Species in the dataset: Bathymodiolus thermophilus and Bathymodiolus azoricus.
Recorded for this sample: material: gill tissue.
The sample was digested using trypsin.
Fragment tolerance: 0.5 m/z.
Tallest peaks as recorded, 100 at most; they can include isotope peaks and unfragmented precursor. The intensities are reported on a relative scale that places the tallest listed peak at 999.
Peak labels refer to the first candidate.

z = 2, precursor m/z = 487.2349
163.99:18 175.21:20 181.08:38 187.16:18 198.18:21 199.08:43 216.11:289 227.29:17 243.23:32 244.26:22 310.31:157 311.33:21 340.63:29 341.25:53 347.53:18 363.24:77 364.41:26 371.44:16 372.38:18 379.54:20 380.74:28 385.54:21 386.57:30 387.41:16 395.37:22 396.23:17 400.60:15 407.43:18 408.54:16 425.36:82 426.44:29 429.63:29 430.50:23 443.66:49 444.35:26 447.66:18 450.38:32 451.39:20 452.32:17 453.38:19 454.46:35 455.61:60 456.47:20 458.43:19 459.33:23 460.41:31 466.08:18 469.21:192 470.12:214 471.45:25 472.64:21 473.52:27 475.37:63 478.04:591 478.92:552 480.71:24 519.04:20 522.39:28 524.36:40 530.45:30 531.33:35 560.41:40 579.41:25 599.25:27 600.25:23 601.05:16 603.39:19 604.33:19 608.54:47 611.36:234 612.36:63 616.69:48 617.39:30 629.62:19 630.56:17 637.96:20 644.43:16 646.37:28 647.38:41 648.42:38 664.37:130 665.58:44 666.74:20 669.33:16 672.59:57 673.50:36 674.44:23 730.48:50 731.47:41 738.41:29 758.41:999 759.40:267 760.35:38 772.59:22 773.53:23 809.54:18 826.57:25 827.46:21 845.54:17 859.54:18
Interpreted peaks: 310.31 (y2), 425.36 (y3), 524.36 (y4), 611.36 (y5), 758.41 (y6), 216.11 (b2), 363.24 (b3), 664.37 (b6), 827.46 (b7), 198.18 (b2-H2O), 199.08 (b2-NH3), 531.33 (b5-H2O), 646.37 (b6-H2O), 647.38 (b6-NH3), 478.04 (parent-H2O++), 364.41 (b3 M+1), 426.44 (y3 M+1), 612.36 (y5 M+1), 759.40 (y6 M+1)
ID: SQFSVDYK [0.99]
Mods: none; Calculated mass: 972.4553 Da; Matched intensity: 51%; Cleavages seen: 6 of 7